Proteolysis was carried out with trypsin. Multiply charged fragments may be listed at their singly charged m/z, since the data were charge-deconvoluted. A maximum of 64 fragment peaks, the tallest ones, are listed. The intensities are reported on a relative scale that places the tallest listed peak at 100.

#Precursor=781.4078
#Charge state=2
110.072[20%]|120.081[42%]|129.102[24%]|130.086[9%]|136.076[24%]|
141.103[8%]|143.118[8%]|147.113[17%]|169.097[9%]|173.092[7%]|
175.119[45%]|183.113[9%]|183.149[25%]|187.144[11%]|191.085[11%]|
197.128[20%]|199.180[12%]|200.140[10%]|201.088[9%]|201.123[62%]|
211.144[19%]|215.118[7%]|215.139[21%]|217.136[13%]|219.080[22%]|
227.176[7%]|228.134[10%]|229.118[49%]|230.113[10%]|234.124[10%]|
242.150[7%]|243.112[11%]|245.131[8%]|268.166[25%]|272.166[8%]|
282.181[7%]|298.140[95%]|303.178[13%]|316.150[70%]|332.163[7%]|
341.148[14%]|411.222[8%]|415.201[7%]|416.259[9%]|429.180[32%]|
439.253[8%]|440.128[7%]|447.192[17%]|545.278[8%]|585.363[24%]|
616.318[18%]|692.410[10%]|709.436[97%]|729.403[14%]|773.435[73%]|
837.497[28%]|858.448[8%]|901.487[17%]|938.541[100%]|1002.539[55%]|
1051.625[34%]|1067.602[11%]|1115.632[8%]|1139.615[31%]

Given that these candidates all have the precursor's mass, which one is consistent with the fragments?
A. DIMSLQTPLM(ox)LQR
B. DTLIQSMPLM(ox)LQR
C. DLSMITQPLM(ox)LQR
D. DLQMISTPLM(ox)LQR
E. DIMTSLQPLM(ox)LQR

The answer is DLSMITQPLM(ox)LQR, option C.

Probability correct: 0.99
Ion assignments:
- y1, 175.119
- a2, 201.123
- b2, 229.118
- b3-H2O, 298.140
- y2, 303.178
- b3, 316.150
- internal LSM, 332.163
- y3, 416.259
- b4-H2O, 429.180
- b4, 447.192
- y6-CH4SO, 709.436
- y6, 773.435
- y7-CH4SO, 837.497
- y7, 901.487
- y8-CH4SO, 938.541
- y8, 1002.539
- y9-CH4SO, 1051.625
- y9, 1115.632